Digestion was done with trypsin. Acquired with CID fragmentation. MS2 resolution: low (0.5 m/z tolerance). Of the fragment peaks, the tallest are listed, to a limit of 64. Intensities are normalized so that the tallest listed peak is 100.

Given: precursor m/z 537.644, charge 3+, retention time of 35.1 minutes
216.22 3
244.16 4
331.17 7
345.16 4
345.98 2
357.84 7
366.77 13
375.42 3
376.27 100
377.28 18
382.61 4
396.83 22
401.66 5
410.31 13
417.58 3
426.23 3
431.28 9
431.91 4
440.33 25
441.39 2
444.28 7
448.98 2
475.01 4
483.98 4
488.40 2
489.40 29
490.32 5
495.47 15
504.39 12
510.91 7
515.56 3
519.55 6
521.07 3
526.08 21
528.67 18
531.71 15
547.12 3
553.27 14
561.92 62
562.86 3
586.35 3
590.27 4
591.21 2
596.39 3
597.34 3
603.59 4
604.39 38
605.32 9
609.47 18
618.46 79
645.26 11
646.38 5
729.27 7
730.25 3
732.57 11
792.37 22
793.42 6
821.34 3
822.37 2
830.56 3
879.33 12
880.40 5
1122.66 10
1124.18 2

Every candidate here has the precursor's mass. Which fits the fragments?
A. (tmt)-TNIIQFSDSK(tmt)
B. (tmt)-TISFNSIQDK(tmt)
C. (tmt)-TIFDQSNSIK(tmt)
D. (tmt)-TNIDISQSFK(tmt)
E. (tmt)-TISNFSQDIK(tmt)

The answer is E, (tmt)-TISNFSQDIK(tmt). How many b and y ions match? 2 for A, 9 for B, 8 for C, 2 for D and 14 for E.

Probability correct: 0.99
Ion assignments:
331.17 → b1
366.77 → y4++
376.27 → y1
377.28 → y1 isotope
396.83 → b5++
410.31 → y5++
426.23 → b2-H2O
431.28 → b6-H2O++
440.33 → b6++
444.28 → b2
483.98 → y6++
489.40 → y2
490.32 → y2 isotope
495.47 → b7-H2O++
504.39 → b7++
553.27 → b8-H2O++ or b8-NH3++
561.92 → b8++
586.35 → y3-H2O
604.39 → y3
605.32 → y3 isotope
609.47 → b9-H2O++
618.46 → b9++
645.26 → b4
646.38 → b4 isotope
732.57 → y4
792.37 → b5
793.42 → b5 isotope
879.33 → b6
880.40 → b6 isotope
1122.66 → b8